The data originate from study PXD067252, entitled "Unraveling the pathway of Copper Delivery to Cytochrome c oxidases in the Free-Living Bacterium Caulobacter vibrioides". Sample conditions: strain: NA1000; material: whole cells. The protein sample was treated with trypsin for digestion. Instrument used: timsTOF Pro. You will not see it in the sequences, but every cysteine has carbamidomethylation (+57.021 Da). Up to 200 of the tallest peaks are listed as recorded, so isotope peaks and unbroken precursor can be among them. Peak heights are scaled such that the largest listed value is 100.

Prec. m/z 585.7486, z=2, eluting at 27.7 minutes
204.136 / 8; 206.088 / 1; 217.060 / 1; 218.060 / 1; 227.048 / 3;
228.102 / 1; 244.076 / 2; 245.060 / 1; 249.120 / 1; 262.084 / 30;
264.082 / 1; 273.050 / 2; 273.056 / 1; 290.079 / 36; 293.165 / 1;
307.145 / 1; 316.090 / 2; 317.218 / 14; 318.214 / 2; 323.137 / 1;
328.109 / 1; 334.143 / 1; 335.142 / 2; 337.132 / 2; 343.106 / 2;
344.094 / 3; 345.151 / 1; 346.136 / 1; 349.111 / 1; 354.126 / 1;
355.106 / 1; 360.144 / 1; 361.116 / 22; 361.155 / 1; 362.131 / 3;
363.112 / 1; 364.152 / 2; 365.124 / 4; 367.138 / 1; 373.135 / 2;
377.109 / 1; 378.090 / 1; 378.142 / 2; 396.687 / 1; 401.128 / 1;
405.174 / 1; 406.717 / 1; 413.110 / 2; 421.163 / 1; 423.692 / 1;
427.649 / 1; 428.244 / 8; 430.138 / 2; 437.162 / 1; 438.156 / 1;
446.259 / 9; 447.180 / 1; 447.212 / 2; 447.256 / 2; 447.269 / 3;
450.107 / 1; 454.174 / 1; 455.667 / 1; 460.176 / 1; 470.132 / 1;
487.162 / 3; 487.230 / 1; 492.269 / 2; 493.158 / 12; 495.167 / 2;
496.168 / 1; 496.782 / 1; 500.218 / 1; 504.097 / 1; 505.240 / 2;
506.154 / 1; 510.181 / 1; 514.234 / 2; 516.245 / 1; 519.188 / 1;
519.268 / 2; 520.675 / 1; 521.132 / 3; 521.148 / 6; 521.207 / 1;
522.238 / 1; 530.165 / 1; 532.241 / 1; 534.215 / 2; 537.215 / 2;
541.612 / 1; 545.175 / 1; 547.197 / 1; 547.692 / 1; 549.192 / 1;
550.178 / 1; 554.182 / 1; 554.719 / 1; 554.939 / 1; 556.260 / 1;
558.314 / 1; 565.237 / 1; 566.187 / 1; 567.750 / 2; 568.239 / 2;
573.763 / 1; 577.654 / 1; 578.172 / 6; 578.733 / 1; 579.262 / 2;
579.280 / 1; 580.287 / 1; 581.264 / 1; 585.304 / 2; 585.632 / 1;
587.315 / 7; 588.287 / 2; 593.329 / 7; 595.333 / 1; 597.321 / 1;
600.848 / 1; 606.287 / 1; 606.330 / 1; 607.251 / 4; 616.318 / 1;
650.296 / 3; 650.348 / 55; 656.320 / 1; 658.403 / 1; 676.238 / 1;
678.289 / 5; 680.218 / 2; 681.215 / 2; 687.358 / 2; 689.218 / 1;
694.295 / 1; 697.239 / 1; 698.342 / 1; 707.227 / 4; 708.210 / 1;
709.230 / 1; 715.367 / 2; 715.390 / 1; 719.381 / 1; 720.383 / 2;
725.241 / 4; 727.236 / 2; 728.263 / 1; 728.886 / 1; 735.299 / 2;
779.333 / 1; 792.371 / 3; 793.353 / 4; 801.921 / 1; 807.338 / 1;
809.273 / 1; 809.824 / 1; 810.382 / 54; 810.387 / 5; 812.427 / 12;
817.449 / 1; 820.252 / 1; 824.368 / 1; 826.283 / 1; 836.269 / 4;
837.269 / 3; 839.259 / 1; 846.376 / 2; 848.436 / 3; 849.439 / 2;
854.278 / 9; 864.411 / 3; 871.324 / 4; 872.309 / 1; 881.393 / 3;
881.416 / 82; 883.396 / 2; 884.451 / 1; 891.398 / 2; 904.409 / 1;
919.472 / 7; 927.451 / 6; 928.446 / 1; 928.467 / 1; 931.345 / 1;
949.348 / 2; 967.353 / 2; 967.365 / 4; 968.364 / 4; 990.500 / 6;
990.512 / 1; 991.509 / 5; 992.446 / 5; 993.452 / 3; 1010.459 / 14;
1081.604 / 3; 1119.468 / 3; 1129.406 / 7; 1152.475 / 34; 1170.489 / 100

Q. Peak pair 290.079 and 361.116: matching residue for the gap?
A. The gap equals 71.037 and corresponds to alanine (A), which has a residue mass of 71.037.

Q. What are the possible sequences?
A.
* CEACGFELGK (confidence 0.99)

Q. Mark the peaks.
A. 204.136 (y2), 218.060 (int CG), 262.084 (a2), 290.079 (b2), 317.218 (y3), 343.106 (b3-18), 361.116 (b3), 396.687 (y7-18^2+), 428.244 (y4-18), 446.259 (y4), 521.148 (b4), 550.178 (a5), 578.172 (b5), 593.329 (y5), 650.348 (y6), 697.239 (a6), 707.227 (b6-18), 725.241 (b6), 792.371 (y7-18), 793.353 (y7-17), 810.382 (y7), 826.283 (a7), 836.269 (b7-18), 837.269 (b7-18 iso1), 854.278 (b7), 881.416 (y8), 949.348 (b8-18), 967.365 (b8), 968.364 (b8 iso1), 992.446 (y9-18), 993.452 (y9-18 iso1), 1010.459 (y9), 1170.489 (precursor)

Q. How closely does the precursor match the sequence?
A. Theoretical m/z 585.7495; mass error -1.6 ppm.